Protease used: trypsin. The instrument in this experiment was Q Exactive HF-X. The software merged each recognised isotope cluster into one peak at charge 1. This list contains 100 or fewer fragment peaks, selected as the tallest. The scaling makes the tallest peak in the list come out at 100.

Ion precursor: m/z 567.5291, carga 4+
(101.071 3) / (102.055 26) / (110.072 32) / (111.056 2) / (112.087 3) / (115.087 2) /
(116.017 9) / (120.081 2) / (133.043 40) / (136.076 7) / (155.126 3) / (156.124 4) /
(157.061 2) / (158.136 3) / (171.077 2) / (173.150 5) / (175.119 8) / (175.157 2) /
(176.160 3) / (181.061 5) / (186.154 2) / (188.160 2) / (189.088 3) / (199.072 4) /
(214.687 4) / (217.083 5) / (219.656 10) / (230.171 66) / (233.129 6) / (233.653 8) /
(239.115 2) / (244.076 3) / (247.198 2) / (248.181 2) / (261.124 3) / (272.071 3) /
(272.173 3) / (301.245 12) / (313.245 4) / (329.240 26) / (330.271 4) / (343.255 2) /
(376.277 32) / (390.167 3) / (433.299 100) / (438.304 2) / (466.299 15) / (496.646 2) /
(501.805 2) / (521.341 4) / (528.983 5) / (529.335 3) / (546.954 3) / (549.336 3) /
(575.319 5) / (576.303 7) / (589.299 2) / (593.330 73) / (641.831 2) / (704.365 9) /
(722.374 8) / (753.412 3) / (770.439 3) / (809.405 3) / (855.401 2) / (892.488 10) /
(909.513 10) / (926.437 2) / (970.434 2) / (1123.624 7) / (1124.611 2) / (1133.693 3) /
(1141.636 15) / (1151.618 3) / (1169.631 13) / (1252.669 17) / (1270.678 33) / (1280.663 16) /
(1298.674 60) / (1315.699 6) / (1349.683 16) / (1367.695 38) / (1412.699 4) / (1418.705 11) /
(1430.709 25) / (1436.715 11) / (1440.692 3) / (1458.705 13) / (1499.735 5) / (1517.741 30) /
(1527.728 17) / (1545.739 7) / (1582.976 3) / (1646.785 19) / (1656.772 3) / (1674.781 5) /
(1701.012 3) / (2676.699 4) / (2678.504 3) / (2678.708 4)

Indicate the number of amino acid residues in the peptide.
A total of 15 residues.

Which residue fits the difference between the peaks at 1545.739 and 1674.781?
The separation is 129.042, consistent with glutamate (E) at residue mass 129.043.

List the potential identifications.
* [+229.1629]-VHTGERPYEC[+57.0215]SEC[+57.0215]GK[+229.1629] (99%)

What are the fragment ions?
immonium E 102.055, immonium H 110.072, immonium R-NH3 112.087, immonium C(cam) 133.043, immonium Y 136.076, int(SE-CO) 189.088, int(SE-H2O) 199.072, int(SE) 217.083, cleaved tag 230.171, int(PY-CO) 233.129, b2++ 233.653, int(HT) 239.115, int(PY) 261.124, a1 301.245, b1 329.240, y1 376.277, int(PYE) 390.167, y2 433.299, a2 438.304, b2 466.299, b3-H2O 549.336, y3-H2O 575.319, y3-NH3 576.303, y3 593.330, y4-H2O 704.365, y4 722.374, b5 753.412, y5 809.405, b6-NH3 892.488, b6 909.513, a8 1141.636, b8-H2O 1151.618, b8 1169.631, a9 1270.678, b9-H2O 1280.663, b9 1298.674, a10 1430.709, b10-H2O 1440.692, b10 1458.705, a11 1517.741, b11-H2O 1527.728, b11 1545.739, a12 1646.785, b12-H2O 1656.772, b12 1674.781